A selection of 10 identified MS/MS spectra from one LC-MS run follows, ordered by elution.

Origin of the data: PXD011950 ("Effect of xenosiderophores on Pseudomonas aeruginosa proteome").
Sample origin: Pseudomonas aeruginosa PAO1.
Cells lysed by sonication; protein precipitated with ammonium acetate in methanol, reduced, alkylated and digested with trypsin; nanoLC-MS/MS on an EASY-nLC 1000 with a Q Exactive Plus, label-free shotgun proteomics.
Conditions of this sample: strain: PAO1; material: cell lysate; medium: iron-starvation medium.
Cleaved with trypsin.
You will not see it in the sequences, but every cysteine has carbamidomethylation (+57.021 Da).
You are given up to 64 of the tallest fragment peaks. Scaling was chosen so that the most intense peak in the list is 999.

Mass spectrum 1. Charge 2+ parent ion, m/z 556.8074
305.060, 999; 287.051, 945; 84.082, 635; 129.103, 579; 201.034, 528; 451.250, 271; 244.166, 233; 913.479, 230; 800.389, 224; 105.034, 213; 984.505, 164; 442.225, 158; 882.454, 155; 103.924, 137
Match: KALEGNQQPK (prob. 90%)
Precursor mass error: +1.5 ppm
Backbone bonds with an ion: 4 of 9
Species: Pseudomonas aeruginosa
Ions assigned:
305.060, 999 <?>; 287.051, 945 <?>; 84.082, 635 <imm(K-NH3)>; 129.103, 579 <y1-H2O>; 201.034, 528 <?>; 451.250, 271 <?>; 244.166, 233 <y2>; 913.479, 230 <y8>; 800.389, 224 <y7>; 105.034, 213 <?>; 984.505, 164 <y9>; 442.225, 158 <?>; 882.454, 155 <?>; 103.924, 137 <?>

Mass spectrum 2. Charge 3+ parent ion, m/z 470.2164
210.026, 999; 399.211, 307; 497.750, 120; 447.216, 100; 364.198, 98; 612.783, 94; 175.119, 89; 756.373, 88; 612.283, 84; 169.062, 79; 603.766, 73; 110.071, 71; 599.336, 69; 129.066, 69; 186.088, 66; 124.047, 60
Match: GQDNTHGNSVSHR (prob. 99%)
Precursor mass error: +2.4 ppm
Backbone bonds with an ion: 6 of 12
Species: Pseudomonas aeruginosa
Ions assigned:
210.026, 999 <?>; 399.211, 307 <y3>; 497.750, 120 <y9++>; 447.216, 100 <y8++>; 364.198, 98 <?>; 612.783, 94 <y11++ isotope>; 175.119, 89 <y1>; 756.373, 88 <y7>; 612.283, 84 <y11++>; 169.062, 79 <b2-NH3>; 603.766, 73 <y11-NH3++>; 110.071, 71 <imm(H)>; 599.336, 69 <?>; 129.066, 69 <?>; 186.088, 66 <b2>; 124.047, 60 <?>

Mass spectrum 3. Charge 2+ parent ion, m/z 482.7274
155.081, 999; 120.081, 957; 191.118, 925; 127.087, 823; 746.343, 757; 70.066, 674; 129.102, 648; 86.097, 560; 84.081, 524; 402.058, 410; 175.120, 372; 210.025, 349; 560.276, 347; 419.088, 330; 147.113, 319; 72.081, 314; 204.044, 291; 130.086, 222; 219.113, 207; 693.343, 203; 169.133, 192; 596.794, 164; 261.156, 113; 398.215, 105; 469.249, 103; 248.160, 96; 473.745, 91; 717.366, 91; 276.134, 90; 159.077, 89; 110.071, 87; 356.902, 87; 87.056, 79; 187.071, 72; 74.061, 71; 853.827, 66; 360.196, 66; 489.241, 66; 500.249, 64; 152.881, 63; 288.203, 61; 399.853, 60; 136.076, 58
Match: AFGEAENAR (prob. 99%)
Precursor mass error: -0.8 ppm
Backbone bonds with an ion: 6 of 8
Ions assigned:
155.081, 999 <?>; 120.081, 957 <imm(F)>; 191.118, 925 <a2>; 127.087, 823 <?>; 746.343, 757 <y7>; 70.066, 674 <?>; 129.102, 648 <?>; 86.097, 560 <?>; 84.081, 524 <?>; 402.058, 410 <?>; 175.120, 372 <y1>; 210.025, 349 <?>; 560.276, 347 <y5>; 419.088, 330 <?>; 147.113, 319 <?>; 72.081, 314 <?>; 204.044, 291 <?>; 130.086, 222 <?>; 219.113, 207 <b2>; 693.343, 203 <?>; 169.133, 192 <?>; 596.794, 164 <?>; 261.156, 113 <?>; 398.215, 105 <?>; 469.249, 103 <?>; 248.160, 96 <?>; 473.745, 91 <?>; 717.366, 91 <?>; 276.134, 90 <b3>; 159.077, 89 <?>; 110.071, 87 <?>; 356.902, 87 <?>; 87.056, 79 <imm(N)>; 187.071, 72 <?>; 74.061, 71 <?>; 853.827, 66 <?>; 360.196, 66 <y3>; 489.241, 66 <y4>; 500.249, 64 <?>; 152.881, 63 <?>; 288.203, 61 <?>; 399.853, 60 <?>; 136.076, 58 <?>

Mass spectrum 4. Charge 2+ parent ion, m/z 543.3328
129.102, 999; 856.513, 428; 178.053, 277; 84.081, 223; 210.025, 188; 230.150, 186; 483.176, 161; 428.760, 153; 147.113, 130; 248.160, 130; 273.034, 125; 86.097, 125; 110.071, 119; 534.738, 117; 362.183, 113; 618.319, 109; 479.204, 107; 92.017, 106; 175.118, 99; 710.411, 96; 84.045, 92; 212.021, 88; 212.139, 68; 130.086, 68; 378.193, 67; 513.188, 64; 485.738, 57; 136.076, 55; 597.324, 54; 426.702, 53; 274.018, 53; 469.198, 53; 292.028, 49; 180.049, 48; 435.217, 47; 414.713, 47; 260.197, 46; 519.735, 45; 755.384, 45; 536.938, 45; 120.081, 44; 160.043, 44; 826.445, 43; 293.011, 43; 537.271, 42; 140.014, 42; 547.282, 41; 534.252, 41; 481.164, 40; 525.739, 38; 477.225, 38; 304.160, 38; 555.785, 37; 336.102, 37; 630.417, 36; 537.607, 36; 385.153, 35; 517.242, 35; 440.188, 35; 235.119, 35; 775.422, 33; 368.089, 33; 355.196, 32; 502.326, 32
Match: TKPEKIEIK (prob. 99%)
Precursor mass error: +1.7 ppm
Backbone bonds with an ion: 5 of 8
Species: Pseudomonas aeruginosa
Ions assigned:
129.102, 999 <y1-H2O>; 856.513, 428 <y7>; 178.053, 277 <?>; 84.081, 223 <imm(K-NH3)>; 210.025, 188 <?>; 230.150, 186 <b2>; 483.176, 161 <?>; 428.760, 153 <y7++>; 147.113, 130 <y1>; 248.160, 130 <?>; 273.034, 125 <?>; 86.097, 125 <imm(L/I)>; 110.071, 119 <?>; 534.738, 117 <?>; 362.183, 113 <?>; 618.319, 109 <?>; 479.204, 107 <?>; 92.017, 106 <?>; 175.118, 99 <?>; 710.411, 96 <int. PEKIEI>; 84.045, 92 <imm(E-H2O)>; 212.021, 88 <?>; 212.139, 68 <b2-H2O>; 130.086, 68 <y1-NH3>; 378.193, 67 <?>; 513.188, 64 <?>; 485.738, 57 <?>; 136.076, 55 <?>; 597.324, 54 <int. PEKIE>; 426.702, 53 <?>; 274.018, 53 <?>; 469.198, 53 <?>; 292.028, 49 <?>; 180.049, 48 <?>; 435.217, 47 <?>; 414.713, 47 <?>; 260.197, 46 <y2>; 519.735, 45 <?>; 755.384, 45 <?>; 536.938, 45 <?>; 120.081, 44 <?>; 160.043, 44 <?>; 826.445, 43 <?>; 293.011, 43 <?>; 537.271, 42 <?>; 140.014, 42 <?>; 547.282, 41 <?>; 534.252, 41 <?>; 481.164, 40 <?>; 525.739, 38 <?>; 477.225, 38 <?>; 304.160, 38 <?>; 555.785, 37 <?>; 336.102, 37 <?>; 630.417, 36 <y5>; 537.607, 36 <?>; 385.153, 35 <?>; 517.242, 35 <?>; 440.188, 35 <?>; 235.119, 35 <?>; 775.422, 33 <?>; 368.089, 33 <?>; 355.196, 32 <int. KPE>; 502.326, 32 <y4>

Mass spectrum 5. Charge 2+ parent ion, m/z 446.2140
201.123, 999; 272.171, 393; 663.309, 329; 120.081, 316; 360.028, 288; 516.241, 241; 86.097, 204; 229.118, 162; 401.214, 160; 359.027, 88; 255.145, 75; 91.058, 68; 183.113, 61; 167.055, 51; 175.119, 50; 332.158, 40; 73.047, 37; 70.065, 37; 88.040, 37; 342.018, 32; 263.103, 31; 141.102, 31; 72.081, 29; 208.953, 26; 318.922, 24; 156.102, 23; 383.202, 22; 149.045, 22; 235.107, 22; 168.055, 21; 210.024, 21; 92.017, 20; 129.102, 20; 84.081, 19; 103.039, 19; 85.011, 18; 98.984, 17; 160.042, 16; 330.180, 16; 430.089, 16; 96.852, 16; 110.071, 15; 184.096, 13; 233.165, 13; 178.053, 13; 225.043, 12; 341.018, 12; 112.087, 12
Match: DLFDEPR (prob. 99%)
Precursor mass error: +0.1 ppm
Backbone bonds with an ion: 5 of 6
Species: Pseudomonas aeruginosa
Ions assigned:
201.123, 999 <a2>; 272.171, 393 <y2>; 663.309, 329 <y5>; 120.081, 316 <imm(F)>; 360.028, 288 <?>; 516.241, 241 <y4>; 86.097, 204 <imm(L/I)>; 229.118, 162 <b2>; 401.214, 160 <y3>; 359.027, 88 <?>; 255.145, 75 <y2-NH3>; 91.058, 68 <?>; 183.113, 61 <?>; 167.055, 51 <?>; 175.119, 50 <y1>; 332.158, 40 <y5++>; 73.047, 37 <?>; 70.065, 37 <imm(P)>; 88.040, 37 <a1>; 342.018, 32 <?>; 263.103, 31 <int. FD>; 141.102, 31 <?>; 72.081, 29 <?>; 208.953, 26 <?>; 318.922, 24 <?>; 156.102, 23 <?>; 383.202, 22 <y3-H2O>; 149.045, 22 <?>; 235.107, 22 <int. FD-CO>; 168.055, 21 <?>; 210.024, 21 <?>; 92.017, 20 <?>; 129.102, 20 <?>; 84.081, 19 <?>; 103.039, 19 <?>; 85.011, 18 <?>; 98.984, 17 <?>; 160.042, 16 <?>; 330.180, 16 <?>; 430.089, 16 <?>; 96.852, 16 <?>; 110.071, 15 <?>; 184.096, 13 <?>; 233.165, 13 <?>; 178.053, 13 <?>; 225.043, 12 <?>; 341.018, 12 <?>; 112.087, 12 <imm(R-NH3)>

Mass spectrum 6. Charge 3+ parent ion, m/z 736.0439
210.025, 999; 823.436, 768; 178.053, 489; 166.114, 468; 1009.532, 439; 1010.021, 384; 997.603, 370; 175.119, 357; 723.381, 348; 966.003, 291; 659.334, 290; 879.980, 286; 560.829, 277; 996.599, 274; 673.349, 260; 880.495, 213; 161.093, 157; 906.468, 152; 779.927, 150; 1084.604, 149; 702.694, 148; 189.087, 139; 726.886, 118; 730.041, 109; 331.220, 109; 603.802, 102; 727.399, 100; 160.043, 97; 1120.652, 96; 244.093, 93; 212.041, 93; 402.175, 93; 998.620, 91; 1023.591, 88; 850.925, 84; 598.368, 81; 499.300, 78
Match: TSSGDLSLKCPTEVAITDRR (prob. 90%)
Precursor mass error: +1.8 ppm
Backbone bonds with an ion: 9 of 19
Species: Pseudomonas aeruginosa
Ions assigned:
210.025, 999 <?>; 823.436, 768 <y14++>; 178.053, 489 <?>; 166.114, 468 <y2++>; 1009.532, 439 <y18++>; 1010.021, 384 <?>; 997.603, 370 <?>; 175.119, 357 <y1>; 723.381, 348 <y12++>; 966.003, 291 <y17++>; 659.334, 290 <y11++>; 879.980, 286 <y15++>; 560.829, 277 <?>; 996.599, 274 <?>; 673.349, 260 <y18+++>; 880.495, 213 <?>; 161.093, 157 <a2>; 906.468, 152 <?>; 779.927, 150 <y13++>; 1084.604, 149 <?>; 702.694, 148 <?>; 189.087, 139 <b2>; 726.886, 118 <?>; 730.041, 109 <precursor-H2O+++>; 331.220, 109 <y2>; 603.802, 102 <?>; 727.399, 100 <?>; 160.043, 97 <?>; 1120.652, 96 <?>; 244.093, 93 <?>; 212.041, 93 <?>; 402.175, 93 <?>; 998.620, 91 <?>; 1023.591, 88 <?>; 850.925, 84 <?>; 598.368, 81 <?>; 499.300, 78 <?>

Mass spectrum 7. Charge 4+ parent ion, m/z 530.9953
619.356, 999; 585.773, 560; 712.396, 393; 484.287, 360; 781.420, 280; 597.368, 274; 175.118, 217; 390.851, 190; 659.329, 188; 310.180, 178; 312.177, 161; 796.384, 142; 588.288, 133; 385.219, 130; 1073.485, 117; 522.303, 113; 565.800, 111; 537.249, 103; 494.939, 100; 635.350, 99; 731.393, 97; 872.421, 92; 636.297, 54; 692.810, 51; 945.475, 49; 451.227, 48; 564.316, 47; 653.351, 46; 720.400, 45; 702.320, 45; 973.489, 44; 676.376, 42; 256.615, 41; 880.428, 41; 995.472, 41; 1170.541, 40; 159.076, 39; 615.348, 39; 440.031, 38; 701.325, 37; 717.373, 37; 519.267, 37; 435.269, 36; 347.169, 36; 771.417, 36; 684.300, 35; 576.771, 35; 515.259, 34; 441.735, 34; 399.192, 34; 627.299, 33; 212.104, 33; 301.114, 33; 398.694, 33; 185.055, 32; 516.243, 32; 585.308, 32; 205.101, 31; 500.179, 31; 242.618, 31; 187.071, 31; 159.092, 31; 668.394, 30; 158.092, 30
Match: ADNFGTLMTPGGYHAFEHR (prob. 99%)
Precursor mass error: -0.6 ppm
Backbone bonds with an ion: 10 of 18
Species: Pseudomonas aeruginosa
Ions assigned:
619.356, 999 <?>; 585.773, 560 <y10++>; 712.396, 393 <?>; 484.287, 360 <?>; 781.420, 280 <?>; 597.368, 274 <?>; 175.118, 217 <y1>; 390.851, 190 <y10+++>; 659.329, 188 <y5>; 310.180, 178 <?>; 312.177, 161 <y2>; 796.384, 142 <y6>; 588.288, 133 <y4>; 385.219, 130 <?>; 1073.485, 117 <y9>; 522.303, 113 <?>; 565.800, 111 <?>; 537.249, 103 <y9++>; 494.939, 100 <?>; 635.350, 99 <?>; 731.393, 97 <?>; 872.421, 92 <?>; 636.297, 54 <y11++>; 692.810, 51 <y12-H2O++>; 945.475, 49 <?>; 451.227, 48 <?>; 564.316, 47 <?>; 653.351, 46 <?>; 720.400, 45 <?>; 702.320, 45 <?>; 973.489, 44 <?>; 676.376, 42 <?>; 256.615, 41 <?>; 880.428, 41 <?>; 995.472, 41 <?>; 1170.541, 40 <y10>; 159.076, 39 <a2>; 615.348, 39 <?>; 440.031, 38 <?>; 701.325, 37 <b7-H2O>; 717.373, 37 <?>; 519.267, 37 <?>; 435.269, 36 <?>; 347.169, 36 <?>; 771.417, 36 <?>; 684.300, 35 <?>; 576.771, 35 <y10-H2O++>; 515.259, 34 <?>; 441.735, 34 <?>; 399.192, 34 <?>; 627.299, 33 <y11-H2O++>; 212.104, 33 <int. PGG>; 301.114, 33 <b3>; 398.694, 33 <y6++>; 185.055, 32 <?>; 516.243, 32 <?>; 585.308, 32 <?>; 205.101, 31 <?>; 500.179, 31 <?>; 242.618, 31 <?>; 187.071, 31 <b2>; 159.092, 31 <?>; 668.394, 30 <?>; 158.092, 30 <y1-NH3>

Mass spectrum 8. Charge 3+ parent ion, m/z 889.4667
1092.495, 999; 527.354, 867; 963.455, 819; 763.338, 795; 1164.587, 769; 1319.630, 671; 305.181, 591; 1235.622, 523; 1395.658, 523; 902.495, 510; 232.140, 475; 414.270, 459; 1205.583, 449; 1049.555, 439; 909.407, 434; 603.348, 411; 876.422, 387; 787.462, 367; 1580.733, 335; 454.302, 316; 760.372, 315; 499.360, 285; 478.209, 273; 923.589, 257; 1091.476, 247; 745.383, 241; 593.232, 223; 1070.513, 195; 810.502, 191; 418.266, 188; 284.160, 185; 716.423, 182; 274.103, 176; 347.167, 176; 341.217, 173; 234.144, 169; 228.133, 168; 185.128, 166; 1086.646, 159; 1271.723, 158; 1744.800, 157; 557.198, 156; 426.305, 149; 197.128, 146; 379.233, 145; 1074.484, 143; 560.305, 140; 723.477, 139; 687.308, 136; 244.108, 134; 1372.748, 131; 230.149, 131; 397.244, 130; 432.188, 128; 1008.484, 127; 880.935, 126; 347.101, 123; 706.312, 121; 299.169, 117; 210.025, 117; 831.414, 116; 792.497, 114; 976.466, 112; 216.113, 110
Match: TKAIIPVSLYGQCADFDAINAIASK (prob. 99%)
Precursor mass error: -0.1 ppm
Backbone bonds with an ion: 18 of 24
Species: Pseudomonas aeruginosa
Ions assigned:
1092.495, 999 <?>; 527.354, 867 <b5>; 963.455, 819 <y18-H2O++>; 763.338, 795 <?>; 1164.587, 769 <y11>; 1319.630, 671 <?>; 305.181, 591 <y3>; 1235.622, 523 <y12>; 1395.658, 523 <y13>; 902.495, 510 <y9>; 232.140, 475 <?>; 414.270, 459 <b4>; 1205.583, 449 <?>; 1049.555, 439 <y10>; 909.407, 434 <?>; 603.348, 411 <y6>; 876.422, 387 <?>; 787.462, 367 <y8>; 1580.733, 335 <y15>; 454.302, 316 <?>; 760.372, 315 <?>; 499.360, 285 <a5>; 478.209, 273 <?>; 923.589, 257 <b9>; 1091.476, 247 <?>; 745.383, 241 <?>; 593.232, 223 <?>; 1070.513, 195 <y20++>; 810.502, 191 <b8>; 418.266, 188 <y4>; 284.160, 185 <b3-NH3>; 716.423, 182 <y7>; 274.103, 176 <?>; 347.167, 176 <?>; 341.217, 173 <?>; 234.144, 169 <y2>; 228.133, 168 <int. IN>; 185.128, 166 <int. AI>; 1086.646, 159 <b10>; 1271.723, 158 <b12>; 1744.800, 157 <?>; 557.198, 156 <?>; 426.305, 149 <int. KAII>; 197.128, 146 <int. PV>; 379.233, 145 <?>; 1074.484, 143 <?>; 560.305, 140 <int. PVSLY>; 723.477, 139 <b7>; 687.308, 136 <?>; 244.108, 134 <?>; 1372.748, 131 <?>; 230.149, 131 <b2>; 397.244, 130 <b4-NH3>; 432.188, 128 <?>; 1008.484, 127 <?>; 880.935, 126 <?>; 347.101, 123 <int. CAD>; 706.312, 121 <?>; 299.169, 117 <int. AIN>; 210.025, 117 <?>; 831.414, 116 <?>; 792.497, 114 <b8-H2O>; 976.466, 112 <?>; 216.113, 110 <?>

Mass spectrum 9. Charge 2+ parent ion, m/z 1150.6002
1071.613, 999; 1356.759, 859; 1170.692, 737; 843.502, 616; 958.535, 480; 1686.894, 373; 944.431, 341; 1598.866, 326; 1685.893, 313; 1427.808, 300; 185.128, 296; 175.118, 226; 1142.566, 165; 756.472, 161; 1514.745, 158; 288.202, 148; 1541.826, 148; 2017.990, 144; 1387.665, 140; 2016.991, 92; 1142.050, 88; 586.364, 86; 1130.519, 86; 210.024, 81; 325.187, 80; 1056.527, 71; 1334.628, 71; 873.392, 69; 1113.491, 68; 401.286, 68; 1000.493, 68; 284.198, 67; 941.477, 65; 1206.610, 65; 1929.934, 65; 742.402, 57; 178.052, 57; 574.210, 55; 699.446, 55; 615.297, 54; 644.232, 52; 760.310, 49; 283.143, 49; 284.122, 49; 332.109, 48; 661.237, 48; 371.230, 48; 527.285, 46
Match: AIVSDESGNAWVLDSGLNAILR (prob. 99%)
Precursor mass error: +2.2 ppm
Backbone bonds with an ion: 18 of 21
Species: Pseudomonas aeruginosa
Ions assigned:
1071.613, 999 <y10>; 1356.759, 859 <y12>; 1170.692, 737 <y11>; 843.502, 616 <y8>; 958.535, 480 <y9>; 1686.894, 373 <y16 isotope>; 944.431, 341 <b10>; 1598.866, 326 <y15>; 1685.893, 313 <y16>; 1427.808, 300 <y13>; 185.128, 296 <b2>; 175.118, 226 <y1>; 1142.566, 165 <?>; 756.472, 161 <y7>; 1514.745, 158 <?>; 288.202, 148 <y2>; 1541.826, 148 <y14>; 2017.990, 144 <y19 isotope>; 1387.665, 140 <?>; 2016.991, 92 <y19>; 1142.050, 88 <?>; 586.364, 86 <y5>; 1130.519, 86 <b11>; 210.024, 81 <?>; 325.187, 80 <?>; 1056.527, 71 <?>; 1334.628, 71 <?>; 873.392, 69 <b9>; 1113.491, 68 <b11-NH3>; 401.286, 68 <y3>; 1000.493, 68 <y19-NH3++>; 284.198, 67 <b3>; 941.477, 65 <?>; 1206.610, 65 <?>; 1929.934, 65 <?>; 742.402, 57 <?>; 178.052, 57 <?>; 574.210, 55 <?>; 699.446, 55 <y6>; 615.297, 54 <b6>; 644.232, 52 <?>; 760.310, 49 <?>; 283.143, 49 <?>; 284.122, 49 <?>; 332.109, 48 <int. SDE>; 661.237, 48 <?>; 371.230, 48 <b4>; 527.285, 46 <?>

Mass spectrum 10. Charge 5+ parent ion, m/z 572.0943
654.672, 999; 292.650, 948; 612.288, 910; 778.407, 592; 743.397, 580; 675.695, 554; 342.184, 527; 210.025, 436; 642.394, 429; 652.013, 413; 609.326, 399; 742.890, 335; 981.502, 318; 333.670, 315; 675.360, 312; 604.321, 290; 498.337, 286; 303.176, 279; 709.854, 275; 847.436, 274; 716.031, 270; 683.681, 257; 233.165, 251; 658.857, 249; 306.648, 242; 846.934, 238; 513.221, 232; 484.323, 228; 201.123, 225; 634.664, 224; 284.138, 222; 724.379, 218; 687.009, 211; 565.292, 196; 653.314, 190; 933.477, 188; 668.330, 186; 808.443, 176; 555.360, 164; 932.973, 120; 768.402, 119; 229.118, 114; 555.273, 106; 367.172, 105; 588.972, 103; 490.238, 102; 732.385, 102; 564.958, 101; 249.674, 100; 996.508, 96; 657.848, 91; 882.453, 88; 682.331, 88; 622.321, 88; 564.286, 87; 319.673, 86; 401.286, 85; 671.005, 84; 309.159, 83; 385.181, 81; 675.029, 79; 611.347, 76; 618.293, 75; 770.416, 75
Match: FGGHNVVPSPTAHAGLESLRDDDLVPR (prob. 90%)
Precursor mass error: +1.3 ppm
Backbone bonds with an ion: 11 of 26
Species: Pseudomonas aeruginosa
Ions assigned:
654.672, 999 <y18+++>; 292.650, 948 <?>; 612.288, 910 <b6>; 778.407, 592 <y14++>; 743.397, 580 <y13++ isotope>; 675.695, 554 <?>; 342.184, 527 <?>; 210.025, 436 <?>; 642.394, 429 <?>; 652.013, 413 <?>; 609.326, 399 <?>; 742.890, 335 <y13++>; 981.502, 318 <y18++>; 333.670, 315 <?>; 675.360, 312 <?>; 604.321, 290 <?>; 498.337, 286 <?>; 303.176, 279 <?>; 709.854, 275 <?>; 847.436, 274 <y15++ isotope>; 716.031, 270 <y20+++>; 683.681, 257 <y19+++>; 233.165, 251 <?>; 658.857, 249 <?>; 306.648, 242 <b6++>; 846.934, 238 <y15++>; 513.221, 232 <b5>; 484.323, 228 <y4>; 201.123, 225 <?>; 634.664, 224 <?>; 284.138, 222 <?>; 724.379, 218 <?>; 687.009, 211 <?>; 565.292, 196 <y15+++ isotope>; 653.314, 190 <?>; 933.477, 188 <y17++ isotope>; 668.330, 186 <?>; 808.443, 176 <?>; 555.360, 164 <?>; 932.973, 120 <y17++>; 768.402, 119 <?>; 229.118, 114 <?>; 555.273, 106 <?>; 367.172, 105 <?>; 588.972, 103 <?>; 490.238, 102 <?>; 732.385, 102 <?>; 564.958, 101 <y15+++>; 249.674, 100 <?>; 996.508, 96 <?>; 657.848, 91 <?>; 882.453, 88 <y16++>; 682.331, 88 <?>; 622.321, 88 <y17+++>; 564.286, 87 <?>; 319.673, 86 <?>; 401.286, 85 <?>; 671.005, 84 <?>; 309.159, 83 <?>; 385.181, 81 <?>; 675.029, 79 <?>; 611.347, 76 <?>; 618.293, 75 <?>; 770.416, 75 <?>